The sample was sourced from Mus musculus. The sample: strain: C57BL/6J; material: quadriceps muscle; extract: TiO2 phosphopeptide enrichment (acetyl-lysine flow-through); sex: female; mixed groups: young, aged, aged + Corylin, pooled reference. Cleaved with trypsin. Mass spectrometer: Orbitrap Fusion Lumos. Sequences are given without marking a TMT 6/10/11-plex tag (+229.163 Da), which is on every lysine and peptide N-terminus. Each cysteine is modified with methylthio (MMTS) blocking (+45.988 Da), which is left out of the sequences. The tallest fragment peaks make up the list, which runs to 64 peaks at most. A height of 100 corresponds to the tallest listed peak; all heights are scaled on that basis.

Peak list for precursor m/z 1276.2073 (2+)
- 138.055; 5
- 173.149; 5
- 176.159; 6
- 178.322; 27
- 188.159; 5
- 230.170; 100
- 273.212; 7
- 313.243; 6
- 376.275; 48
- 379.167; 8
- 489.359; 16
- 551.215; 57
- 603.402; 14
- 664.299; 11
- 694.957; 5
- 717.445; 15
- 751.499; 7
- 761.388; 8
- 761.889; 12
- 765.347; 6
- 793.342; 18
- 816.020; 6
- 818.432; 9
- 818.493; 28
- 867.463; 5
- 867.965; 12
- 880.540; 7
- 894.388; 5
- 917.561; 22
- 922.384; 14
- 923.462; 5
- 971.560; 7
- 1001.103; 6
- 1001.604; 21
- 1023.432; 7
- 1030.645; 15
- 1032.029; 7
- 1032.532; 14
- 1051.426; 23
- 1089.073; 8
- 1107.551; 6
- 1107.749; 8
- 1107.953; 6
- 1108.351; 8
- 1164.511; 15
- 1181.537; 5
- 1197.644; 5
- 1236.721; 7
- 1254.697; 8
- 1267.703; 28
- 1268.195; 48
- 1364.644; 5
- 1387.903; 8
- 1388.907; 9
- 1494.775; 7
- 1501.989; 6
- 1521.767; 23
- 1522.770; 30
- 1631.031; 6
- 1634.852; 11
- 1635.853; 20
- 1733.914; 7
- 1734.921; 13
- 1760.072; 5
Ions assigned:
cleaved tag 230.170
y1 376.275
b1 379.167
y2 489.359
b3 551.215
y3 603.402
b4 664.299
y4 717.445
b9++ 761.388
b9++ isotope 761.889
a5 765.347
b5 793.342
y5 818.493
b11++ 867.463
a6 894.388
y6 917.561
b6 922.384
y13++ 1001.103
a7 1023.432
y7 1030.645
b14++ 1032.029
b14++ isotope 1032.532
b7 1051.426
b8 1164.511
precursor-NH3++ 1267.703
precursor-NH3++ isotope 1268.195
y8 1387.903
y8 isotope 1388.907
b9 1521.767
b9 isotope 1522.770
b10 1634.852
b10 isotope 1635.853
b11 1733.914
b11 isotope 1734.921
ID: CGDLEEELKIVTNNLK [99%]
Mods: only the fixed ones; Chemical formula: C102[13C]12H194N23[15N]3O34S2; Bond coverage: 14 of 15; Taxon: Mus musculus; Measured neutral mass: 2550.400 Da